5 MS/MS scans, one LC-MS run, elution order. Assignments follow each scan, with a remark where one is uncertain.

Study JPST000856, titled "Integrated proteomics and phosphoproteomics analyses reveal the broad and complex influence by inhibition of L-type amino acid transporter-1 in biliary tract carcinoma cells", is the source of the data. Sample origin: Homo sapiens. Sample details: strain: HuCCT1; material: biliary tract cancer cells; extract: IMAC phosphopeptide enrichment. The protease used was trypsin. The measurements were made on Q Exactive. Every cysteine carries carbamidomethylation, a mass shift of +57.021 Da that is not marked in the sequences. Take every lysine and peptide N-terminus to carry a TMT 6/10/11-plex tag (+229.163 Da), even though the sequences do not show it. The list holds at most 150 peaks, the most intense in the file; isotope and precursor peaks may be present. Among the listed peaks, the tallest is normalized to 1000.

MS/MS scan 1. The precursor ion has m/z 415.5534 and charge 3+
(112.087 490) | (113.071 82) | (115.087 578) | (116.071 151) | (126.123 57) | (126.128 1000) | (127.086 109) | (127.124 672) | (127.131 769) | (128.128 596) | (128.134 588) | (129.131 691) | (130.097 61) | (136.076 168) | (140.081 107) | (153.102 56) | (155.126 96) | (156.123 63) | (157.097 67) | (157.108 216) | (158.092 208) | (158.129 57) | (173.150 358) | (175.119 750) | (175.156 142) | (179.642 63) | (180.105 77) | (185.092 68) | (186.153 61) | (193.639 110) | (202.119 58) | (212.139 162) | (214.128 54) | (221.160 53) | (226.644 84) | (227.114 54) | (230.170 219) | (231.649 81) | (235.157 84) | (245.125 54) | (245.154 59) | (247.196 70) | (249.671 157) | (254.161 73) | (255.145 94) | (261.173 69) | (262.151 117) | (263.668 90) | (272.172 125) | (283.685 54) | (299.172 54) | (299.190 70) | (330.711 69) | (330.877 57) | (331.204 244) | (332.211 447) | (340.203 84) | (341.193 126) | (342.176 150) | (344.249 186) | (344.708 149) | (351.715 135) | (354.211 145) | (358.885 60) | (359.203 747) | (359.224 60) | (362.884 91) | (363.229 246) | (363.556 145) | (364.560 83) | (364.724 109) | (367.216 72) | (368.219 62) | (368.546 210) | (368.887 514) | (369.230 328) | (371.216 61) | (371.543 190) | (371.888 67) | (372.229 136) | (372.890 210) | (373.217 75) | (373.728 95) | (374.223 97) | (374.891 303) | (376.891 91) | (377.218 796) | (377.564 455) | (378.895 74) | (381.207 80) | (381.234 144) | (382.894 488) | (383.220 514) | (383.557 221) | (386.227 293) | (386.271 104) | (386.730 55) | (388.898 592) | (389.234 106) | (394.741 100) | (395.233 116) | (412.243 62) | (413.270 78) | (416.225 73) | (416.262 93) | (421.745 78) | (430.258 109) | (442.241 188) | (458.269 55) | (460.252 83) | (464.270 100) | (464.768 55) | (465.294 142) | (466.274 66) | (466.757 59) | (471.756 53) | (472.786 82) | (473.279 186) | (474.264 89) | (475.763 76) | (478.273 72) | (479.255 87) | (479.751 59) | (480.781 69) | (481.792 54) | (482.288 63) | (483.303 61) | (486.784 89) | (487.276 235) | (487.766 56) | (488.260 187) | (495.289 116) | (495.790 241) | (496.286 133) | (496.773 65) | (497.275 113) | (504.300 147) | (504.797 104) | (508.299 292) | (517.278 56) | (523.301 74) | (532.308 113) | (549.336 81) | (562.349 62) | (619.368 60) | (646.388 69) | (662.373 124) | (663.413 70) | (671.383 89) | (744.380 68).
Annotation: 175.119 y1 | 262.151 y2 | 359.203 y3 | 180.105 y3(2+) | 386.271 b1 | 193.639 b1(2+) | 549.336 b2 | 157.108 y1-18 | 158.092 y1-17 | 245.125 y2-17 | 341.193 y3-18 | 342.176 y3-17 | 442.241 y4-98 | 381.207 y6-98(2+) | 532.308 b2-17 | 344.708 b3-17(2+) | 394.741 b4-98(2+) | 486.784 b6-98(2+) | 382.894 parent-98(3+) | 112.087 imm R-17 | 136.076 imm Y | 230.170 cleaved tag | 126.123 reporter ion | 126.128 reporter ion | 127.124 reporter ion | 127.131 reporter ion | 128.128 reporter ion | 128.134 reporter ion | 129.131 reporter ion
Sequences that fit:
1. RYRT(ph)PSR: 0.98
Chemical formula: C47[13C]4H87N17[15N]O16P
Cleavages seen: 5 of 6

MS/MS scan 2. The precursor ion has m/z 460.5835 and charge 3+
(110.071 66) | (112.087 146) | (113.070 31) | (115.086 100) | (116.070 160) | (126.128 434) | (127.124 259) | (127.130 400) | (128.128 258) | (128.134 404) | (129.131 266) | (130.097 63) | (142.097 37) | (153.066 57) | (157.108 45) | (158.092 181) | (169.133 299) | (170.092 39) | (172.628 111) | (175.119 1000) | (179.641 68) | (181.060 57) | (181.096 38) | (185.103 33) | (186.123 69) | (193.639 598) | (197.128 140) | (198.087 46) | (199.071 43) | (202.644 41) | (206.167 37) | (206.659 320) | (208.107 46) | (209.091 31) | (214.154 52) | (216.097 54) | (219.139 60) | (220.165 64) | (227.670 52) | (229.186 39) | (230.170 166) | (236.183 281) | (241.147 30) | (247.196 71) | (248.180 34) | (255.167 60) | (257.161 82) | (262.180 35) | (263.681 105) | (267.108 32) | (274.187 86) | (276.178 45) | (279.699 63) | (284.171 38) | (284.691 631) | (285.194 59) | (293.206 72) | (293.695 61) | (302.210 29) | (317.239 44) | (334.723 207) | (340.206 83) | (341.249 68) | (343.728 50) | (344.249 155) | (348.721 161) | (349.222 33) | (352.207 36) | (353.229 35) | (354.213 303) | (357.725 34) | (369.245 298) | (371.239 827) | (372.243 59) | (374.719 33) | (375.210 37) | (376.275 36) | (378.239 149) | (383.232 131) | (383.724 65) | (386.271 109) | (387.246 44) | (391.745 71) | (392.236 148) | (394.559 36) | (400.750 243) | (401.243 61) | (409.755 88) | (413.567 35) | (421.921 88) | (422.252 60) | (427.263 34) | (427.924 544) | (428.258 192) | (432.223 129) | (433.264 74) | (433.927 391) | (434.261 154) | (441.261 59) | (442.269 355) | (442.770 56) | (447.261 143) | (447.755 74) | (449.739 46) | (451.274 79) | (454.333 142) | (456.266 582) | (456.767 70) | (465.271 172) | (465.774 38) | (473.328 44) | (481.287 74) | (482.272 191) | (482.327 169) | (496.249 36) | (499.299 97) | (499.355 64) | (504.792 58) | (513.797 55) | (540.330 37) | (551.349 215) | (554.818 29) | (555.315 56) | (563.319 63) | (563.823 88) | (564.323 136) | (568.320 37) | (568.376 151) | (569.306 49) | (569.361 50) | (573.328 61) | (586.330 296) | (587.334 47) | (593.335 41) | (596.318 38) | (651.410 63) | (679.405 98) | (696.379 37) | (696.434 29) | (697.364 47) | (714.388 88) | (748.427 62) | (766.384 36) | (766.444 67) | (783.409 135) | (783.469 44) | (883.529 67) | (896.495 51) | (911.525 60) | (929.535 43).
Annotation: 175.119 y1 | 274.187 y2 | 371.239 y3 | 186.123 y3(2+) | 499.299 y4 | 586.330 y5 | 714.388 y6 | 386.271 b1 | 193.639 b1(2+) | 499.355 b2 | 157.108 y1-18 | 158.092 y1-17 | 257.161 y2-17 | 353.229 y3-18 | 354.213 y3-17 | 481.287 y4-18 | 482.272 y4-17 | 568.320 y5-18 | 569.306 y5-17 | 696.379 y6-18 | 697.364 y6-17 | 783.409 y7-98 | 896.495 y8-98 | 482.327 b2-17 | 568.376 b3-98 | 284.691 b3-98(2+) | 696.434 b4-98 | 348.721 b4-98(2+) | 783.469 b5-98 | 392.236 b5-98(2+) | 432.223 b5-18(2+) | 911.525 b6-98 | 456.266 b6-98(2+) | 496.249 b6-18(2+) | 504.792 b7-98(2+) | 427.924 parent-98(3+) | 169.133 PV-28 internal | 197.128 PV internal | 198.087 QS-18 internal | 216.097 QS internal | 112.087 imm R-17 | 230.170 cleaved tag | 126.128 reporter ion | 127.124 reporter ion | 127.130 reporter ion | 128.128 reporter ion | 128.134 reporter ion | 129.131 reporter ion | 285.194 b3-98(2+) isotope | 349.222 b4-98(2+) isotope | 372.243 y3 isotope | 428.258 parent-98(3+) isotope | 456.767 b6-98(2+) isotope | 587.334 y5 isotope
Sequences that fit:
1. RIS(ph)QSQPVR: 0.99
Chemical formula: C52[13C]4H100N18[15N]O19P
Cleavages seen: 8 of 8

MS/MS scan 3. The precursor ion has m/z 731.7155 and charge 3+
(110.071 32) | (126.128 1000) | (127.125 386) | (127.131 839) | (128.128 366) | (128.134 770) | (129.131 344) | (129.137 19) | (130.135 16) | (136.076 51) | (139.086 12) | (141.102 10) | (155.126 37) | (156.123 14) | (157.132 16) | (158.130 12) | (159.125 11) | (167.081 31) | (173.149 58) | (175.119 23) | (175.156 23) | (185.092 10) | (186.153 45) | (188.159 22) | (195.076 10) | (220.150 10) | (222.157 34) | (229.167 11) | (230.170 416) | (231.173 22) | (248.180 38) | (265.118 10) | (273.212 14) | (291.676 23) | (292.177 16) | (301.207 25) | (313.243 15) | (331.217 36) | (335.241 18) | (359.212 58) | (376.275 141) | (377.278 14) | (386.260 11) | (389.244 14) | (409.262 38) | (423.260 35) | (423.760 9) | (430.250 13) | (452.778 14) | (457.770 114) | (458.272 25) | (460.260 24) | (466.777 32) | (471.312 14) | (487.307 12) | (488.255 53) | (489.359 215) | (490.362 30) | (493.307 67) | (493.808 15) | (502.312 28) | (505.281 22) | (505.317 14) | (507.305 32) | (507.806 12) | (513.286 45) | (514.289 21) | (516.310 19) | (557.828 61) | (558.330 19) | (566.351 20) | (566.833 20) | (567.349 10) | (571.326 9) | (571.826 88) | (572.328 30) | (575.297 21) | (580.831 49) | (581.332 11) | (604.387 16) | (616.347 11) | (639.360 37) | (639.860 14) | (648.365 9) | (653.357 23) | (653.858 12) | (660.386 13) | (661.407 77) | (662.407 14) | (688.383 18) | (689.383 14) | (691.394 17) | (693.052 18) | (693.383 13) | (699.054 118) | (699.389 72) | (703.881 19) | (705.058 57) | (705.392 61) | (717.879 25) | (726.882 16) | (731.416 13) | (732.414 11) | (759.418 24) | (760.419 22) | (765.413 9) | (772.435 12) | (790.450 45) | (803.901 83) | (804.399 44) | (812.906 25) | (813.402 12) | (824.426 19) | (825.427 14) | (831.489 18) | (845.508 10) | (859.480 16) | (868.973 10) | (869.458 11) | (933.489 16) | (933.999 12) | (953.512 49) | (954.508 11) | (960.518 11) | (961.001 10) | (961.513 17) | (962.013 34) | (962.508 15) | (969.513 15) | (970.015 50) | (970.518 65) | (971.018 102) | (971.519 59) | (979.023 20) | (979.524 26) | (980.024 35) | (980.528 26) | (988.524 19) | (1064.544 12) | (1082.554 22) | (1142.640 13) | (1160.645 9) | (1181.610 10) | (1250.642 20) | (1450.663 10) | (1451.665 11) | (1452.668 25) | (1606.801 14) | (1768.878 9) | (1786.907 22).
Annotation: 376.275 y1 | 489.359 y2 | 604.387 y3 | 661.407 y4 | 790.450 y5 | 953.512 y6 | 1082.554 y7 | 359.212 b1 | 488.255 b2 | 845.508 b3 | 423.260 b3(2+) | 772.435 y5-18 | 1064.544 y7-18 | 1250.642 y9-98 | 868.973 y11-98(2+) | 457.770 b4-98(2+) | 507.305 b5-98(2+) | 1142.640 b6-98 | 571.826 b6-98(2+) | 653.357 b7-98(2+) | 717.879 b8-98(2+) | 1606.801 b10-98 | 803.901 b10-98(2+) | 331.217 a1 | 460.260 a2 | 699.054 parent-98(3+) | 136.076 imm Y | 230.170 cleaved tag | 126.128 reporter ion | 127.125 reporter ion | 127.131 reporter ion | 128.128 reporter ion | 128.134 reporter ion | 129.131 reporter ion | 129.137 reporter ion | 130.135 reporter ion | 231.173 cleaved tag isotope | 377.278 y1 isotope | 423.760 b3(2+) isotope | 458.272 b4-98(2+) isotope | 490.362 y2 isotope | 507.806 b5-98(2+) isotope | 572.328 b6-98(2+) isotope | 653.858 b7-98(2+) isotope | 662.407 y4 isotope | 699.389 parent-98(3+) isotope | 804.399 b10-98(2+) isotope | 954.508 y6 isotope
Sequences that fit:
1. EEKS(ph)VEYEGDLK: 0.99
Chemical formula: C85[13C]12H157N17[15N]3O34P
Cleavages seen: 10 of 11

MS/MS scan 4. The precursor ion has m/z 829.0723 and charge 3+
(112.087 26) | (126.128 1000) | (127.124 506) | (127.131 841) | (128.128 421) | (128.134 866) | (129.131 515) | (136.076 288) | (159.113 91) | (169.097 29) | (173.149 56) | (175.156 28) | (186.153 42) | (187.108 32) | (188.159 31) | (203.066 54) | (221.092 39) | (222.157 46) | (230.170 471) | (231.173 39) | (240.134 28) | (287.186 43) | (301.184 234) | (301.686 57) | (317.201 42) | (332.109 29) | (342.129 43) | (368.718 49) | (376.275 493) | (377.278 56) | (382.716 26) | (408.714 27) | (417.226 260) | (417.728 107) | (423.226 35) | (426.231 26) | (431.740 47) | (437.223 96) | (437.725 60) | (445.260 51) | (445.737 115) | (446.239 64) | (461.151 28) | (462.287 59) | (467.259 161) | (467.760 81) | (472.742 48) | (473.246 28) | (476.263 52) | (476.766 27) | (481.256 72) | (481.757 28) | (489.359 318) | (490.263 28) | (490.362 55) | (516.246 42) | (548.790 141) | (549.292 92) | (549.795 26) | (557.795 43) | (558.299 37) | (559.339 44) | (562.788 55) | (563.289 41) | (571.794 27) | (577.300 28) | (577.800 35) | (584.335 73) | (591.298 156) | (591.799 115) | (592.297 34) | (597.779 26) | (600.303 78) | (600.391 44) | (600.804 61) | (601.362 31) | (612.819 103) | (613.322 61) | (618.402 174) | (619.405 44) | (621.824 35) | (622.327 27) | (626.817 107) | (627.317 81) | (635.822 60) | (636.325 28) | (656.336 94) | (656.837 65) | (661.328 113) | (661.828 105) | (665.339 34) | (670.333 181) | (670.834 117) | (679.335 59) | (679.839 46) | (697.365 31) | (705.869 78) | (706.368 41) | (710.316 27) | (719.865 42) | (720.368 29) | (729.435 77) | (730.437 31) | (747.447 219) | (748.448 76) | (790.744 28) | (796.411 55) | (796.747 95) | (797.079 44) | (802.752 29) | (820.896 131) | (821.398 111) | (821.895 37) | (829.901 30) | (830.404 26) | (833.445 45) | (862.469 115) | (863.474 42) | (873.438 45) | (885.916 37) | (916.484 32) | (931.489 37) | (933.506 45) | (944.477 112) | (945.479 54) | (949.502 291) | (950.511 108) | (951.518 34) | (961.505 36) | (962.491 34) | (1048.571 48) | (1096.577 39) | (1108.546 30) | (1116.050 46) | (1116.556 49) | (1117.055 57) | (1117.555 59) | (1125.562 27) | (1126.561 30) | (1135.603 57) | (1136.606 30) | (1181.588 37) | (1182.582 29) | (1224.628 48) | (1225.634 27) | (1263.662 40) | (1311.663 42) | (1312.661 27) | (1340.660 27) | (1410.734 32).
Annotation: 376.275 y1 | 489.359 y2 | 618.402 y3 | 747.447 y4 | 862.469 y5 | 431.740 y5(2+) | 949.502 y6 | 1048.571 y7 | 1135.603 y8 | 1263.662 y10 | 317.201 b1 | 445.260 b2 | 601.362 b3 | 301.184 b3(2+) | 382.716 b4(2+) | 600.391 y3-18 | 729.435 y4-18 | 423.226 y5-17(2+) | 931.489 y6-18 | 584.335 b3-17 | 833.445 b5-98 | 417.226 b5-98(2+) | 445.737 b6-98(2+) | 961.505 b7-98 | 481.256 b7-98(2+) | 562.788 b8-98(2+) | 1181.588 b9-98 | 591.298 b9-98(2+) | 626.817 b10-98(2+) | 670.333 b11-98(2+) | 710.316 b11-18(2+) | 719.865 b12-98(2+) | 820.896 b14-98(2+) | 796.411 parent-98(3+) | 159.113 SV-28 internal | 169.097 SV-18 internal | 187.108 SV internal | 203.066 SD internal | 221.092 YG internal | 332.109 SDE internal | 461.151 SDEE internal | 112.087 imm R-17 | 136.076 imm Y | 230.170 cleaved tag | 126.128 reporter ion | 127.124 reporter ion | 127.131 reporter ion | 128.128 reporter ion | 128.134 reporter ion | 129.131 reporter ion | 231.173 cleaved tag isotope | 301.686 b3(2+) isotope | 377.278 y1 isotope | 417.728 b5-98(2+) isotope | 446.239 b6-98(2+) isotope | 481.757 b7-98(2+) isotope | 490.362 y2 isotope | 563.289 b8-98(2+) isotope | 591.799 b9-98(2+) isotope | 592.297 b9-98(2+) 2nd isotope | 619.405 y3 isotope | 627.317 b10-98(2+) isotope | 670.834 b11-98(2+) isotope | 720.368 b12-98(2+) isotope | 730.437 y4-18 isotope | 748.448 y4 isotope | 796.747 parent-98(3+) isotope | 797.079 parent-98(3+) 2nd isotope | 821.398 b14-98(2+) isotope | 821.895 b14-98(2+) 2nd isotope | 863.474 y5 isotope | 950.511 y6 isotope | 951.518 y6 2nd isotope | 1136.606 y8 isotope | 1182.582 b9-98 isotope
Sequences that fit:
1. SQRYS(ph)GAYGASVSDEELK: 0.99
Chemical formula: C98[13C]8H168N25[15N]2O39P
Cleavages seen: 13 of 17

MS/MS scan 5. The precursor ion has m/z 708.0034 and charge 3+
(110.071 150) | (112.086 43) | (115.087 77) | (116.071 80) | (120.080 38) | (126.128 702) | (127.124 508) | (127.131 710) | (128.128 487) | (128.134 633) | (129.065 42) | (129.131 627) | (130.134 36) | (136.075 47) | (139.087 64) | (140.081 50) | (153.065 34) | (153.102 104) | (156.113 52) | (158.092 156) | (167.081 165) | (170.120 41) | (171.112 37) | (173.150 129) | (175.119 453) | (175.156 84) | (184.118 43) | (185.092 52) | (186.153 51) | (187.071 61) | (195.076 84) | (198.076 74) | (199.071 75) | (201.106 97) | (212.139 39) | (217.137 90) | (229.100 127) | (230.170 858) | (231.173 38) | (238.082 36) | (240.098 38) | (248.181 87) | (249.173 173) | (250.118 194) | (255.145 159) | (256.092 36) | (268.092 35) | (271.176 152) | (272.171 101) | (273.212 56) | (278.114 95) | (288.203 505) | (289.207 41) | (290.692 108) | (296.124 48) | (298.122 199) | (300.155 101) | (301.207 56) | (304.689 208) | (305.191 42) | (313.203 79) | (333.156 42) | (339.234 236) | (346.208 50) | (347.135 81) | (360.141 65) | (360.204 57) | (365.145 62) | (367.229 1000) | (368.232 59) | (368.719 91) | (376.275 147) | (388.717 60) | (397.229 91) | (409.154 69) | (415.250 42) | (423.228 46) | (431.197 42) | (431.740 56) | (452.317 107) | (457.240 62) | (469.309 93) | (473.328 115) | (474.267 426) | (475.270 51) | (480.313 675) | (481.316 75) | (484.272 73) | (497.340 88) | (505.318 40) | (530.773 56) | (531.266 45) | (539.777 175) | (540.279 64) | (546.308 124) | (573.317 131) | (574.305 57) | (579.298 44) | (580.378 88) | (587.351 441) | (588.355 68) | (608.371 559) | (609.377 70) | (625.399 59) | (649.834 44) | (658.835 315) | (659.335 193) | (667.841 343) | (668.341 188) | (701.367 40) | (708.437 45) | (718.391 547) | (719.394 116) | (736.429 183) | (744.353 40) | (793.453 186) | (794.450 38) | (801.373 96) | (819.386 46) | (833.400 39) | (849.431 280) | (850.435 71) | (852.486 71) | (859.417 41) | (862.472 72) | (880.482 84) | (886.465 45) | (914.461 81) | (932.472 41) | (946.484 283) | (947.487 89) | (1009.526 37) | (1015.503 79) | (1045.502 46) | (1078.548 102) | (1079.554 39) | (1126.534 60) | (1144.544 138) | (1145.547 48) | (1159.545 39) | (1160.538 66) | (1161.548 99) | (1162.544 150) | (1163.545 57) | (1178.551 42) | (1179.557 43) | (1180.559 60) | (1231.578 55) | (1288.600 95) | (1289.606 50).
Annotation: 175.119 y1 | 288.203 y2 | 474.267 y4 | 587.351 y5 | 718.391 y6 | 849.431 y7 | 946.484 y8 | 367.229 b1 | 184.118 b1(2+) | 480.313 b2 | 608.371 b3 | 304.689 b3(2+) | 736.429 b4 | 368.719 b4(2+) | 793.453 b5 | 397.229 b5(2+) | 880.482 b6 | 1009.526 b7 | 158.092 y1-17 | 271.176 y2-17 | 457.240 y4-17 | 701.367 y6-17 | 1015.503 y9-98 | 1144.544 y10-98 | 1231.578 y11-98 | 1288.600 y12-98 | 360.204 b4-17(2+) | 388.717 b5-17(2+) | 862.472 b6-18 | 431.740 b6-18(2+) | 1078.548 b8-98 | 539.777 b8-98(2+) | 339.234 a1 | 452.317 a2 | 580.378 a3 | 708.437 a4 | 852.486 a6 | 171.112 IG internal | 187.071 GE internal | 201.106 PM-28 internal | 229.100 PM internal | 300.155 IGE internal | 360.141 PMM internal | 431.197 MIGE internal | 110.071 imm H | 112.086 imm R-17 | 230.170 cleaved tag | 126.128 reporter ion | 127.124 reporter ion | 127.131 reporter ion | 128.128 reporter ion | 128.134 reporter ion | 129.131 reporter ion | 130.134 reporter ion | 231.173 cleaved tag isotope | 289.207 y2 isotope | 305.191 b3(2+) isotope | 368.232 b1 isotope | 475.270 y4 isotope | 481.316 b2 isotope | 540.279 b8-98(2+) isotope | 588.355 y5 isotope | 609.377 b3 isotope | 719.394 y6 isotope | 794.450 b5 isotope | 850.435 y7 isotope | 947.487 y8 isotope | 1079.554 b8-98 isotope | 1145.547 y10-98 isotope | 1289.606 y12-98 isotope
Sequences that fit:
1. HLQQGSES(ph)PMMIGELR: 0.80
2. HLQQGS(ph)ESPMMIGELR: 0.20
Positional isomers that this scan does not fully resolve.